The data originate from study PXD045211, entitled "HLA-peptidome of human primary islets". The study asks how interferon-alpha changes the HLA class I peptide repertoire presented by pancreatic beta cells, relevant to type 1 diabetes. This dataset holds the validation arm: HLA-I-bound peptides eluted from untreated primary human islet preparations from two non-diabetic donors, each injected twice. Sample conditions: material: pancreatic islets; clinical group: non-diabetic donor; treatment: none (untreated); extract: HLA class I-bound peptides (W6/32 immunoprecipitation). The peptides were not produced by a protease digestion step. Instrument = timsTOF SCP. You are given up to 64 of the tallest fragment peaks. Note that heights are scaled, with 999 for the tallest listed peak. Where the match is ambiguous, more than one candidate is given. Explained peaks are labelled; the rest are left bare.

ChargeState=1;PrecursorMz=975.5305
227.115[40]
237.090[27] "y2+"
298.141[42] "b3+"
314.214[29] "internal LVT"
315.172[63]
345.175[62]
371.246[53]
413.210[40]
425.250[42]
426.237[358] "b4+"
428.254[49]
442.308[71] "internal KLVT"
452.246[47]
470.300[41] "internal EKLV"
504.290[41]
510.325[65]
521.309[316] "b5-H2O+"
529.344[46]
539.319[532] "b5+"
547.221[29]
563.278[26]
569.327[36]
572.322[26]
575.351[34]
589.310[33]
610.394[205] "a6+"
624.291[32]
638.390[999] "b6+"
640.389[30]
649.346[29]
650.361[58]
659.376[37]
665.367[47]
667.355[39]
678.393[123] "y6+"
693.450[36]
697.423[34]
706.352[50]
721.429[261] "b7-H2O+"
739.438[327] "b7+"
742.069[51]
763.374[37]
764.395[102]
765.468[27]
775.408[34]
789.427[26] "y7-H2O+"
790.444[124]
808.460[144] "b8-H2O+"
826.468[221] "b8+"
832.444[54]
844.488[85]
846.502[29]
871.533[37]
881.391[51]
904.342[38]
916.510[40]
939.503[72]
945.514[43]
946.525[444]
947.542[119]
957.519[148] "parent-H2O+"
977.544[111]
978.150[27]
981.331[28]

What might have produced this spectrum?
  PAEKLVTSM, 99%

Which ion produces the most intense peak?
For m/z 638.390, the assignment is b6+: the first 6 residues (PAEKLV), charge 1+.

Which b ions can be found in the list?
b3, b4, b5, b6, b7 and b8.

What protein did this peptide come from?
Laminin subunit beta-3 (LAMB3, Q13751), residues 1024 to 1032.